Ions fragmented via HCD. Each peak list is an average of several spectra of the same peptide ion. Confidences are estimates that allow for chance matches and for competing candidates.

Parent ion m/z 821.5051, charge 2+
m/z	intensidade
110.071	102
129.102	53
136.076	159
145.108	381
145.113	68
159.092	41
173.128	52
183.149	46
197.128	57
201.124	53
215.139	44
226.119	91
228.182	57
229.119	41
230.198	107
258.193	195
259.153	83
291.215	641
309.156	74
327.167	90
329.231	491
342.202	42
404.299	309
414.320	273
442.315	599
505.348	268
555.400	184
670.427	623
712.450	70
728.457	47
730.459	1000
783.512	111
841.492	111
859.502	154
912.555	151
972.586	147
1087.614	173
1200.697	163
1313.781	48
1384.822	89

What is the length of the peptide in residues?
Residues: 12.

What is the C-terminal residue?
Lysine [K].

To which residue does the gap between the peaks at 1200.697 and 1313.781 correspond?
They sit 113.084 apart, and that matches leucine or isoleucine (L/I) (residue mass 113.084).

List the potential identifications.
[iTRAQ4plex]-IAILDIEPQTLK[iTRAQ4plex]
Match probability: 0.99

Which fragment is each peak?
y5: 730.459
y1: 291.215
b5: 670.427
b3: 442.315
b2: 329.231
intact tag: 145.108
y2: 404.299
a3: 414.320
y3: 505.348
b1: 258.193
b4: 555.400
y8: 1087.614
y9: 1200.697
y6: 859.502
b7: 912.555
y7: 972.586
b6: 783.512
y6-H2O: 841.492
a1: 230.198
internal-PQ: 226.119
internal-PQT: 327.167
y11: 1384.822
internal-PQT-H2O: 309.156
y5-H2O: 712.450
internal-TL-H2O: 197.128
internal-LD-CO: 201.124
y10: 1313.781
internal-TL: 215.139
internal-ILD: 342.202
internal-LD: 229.119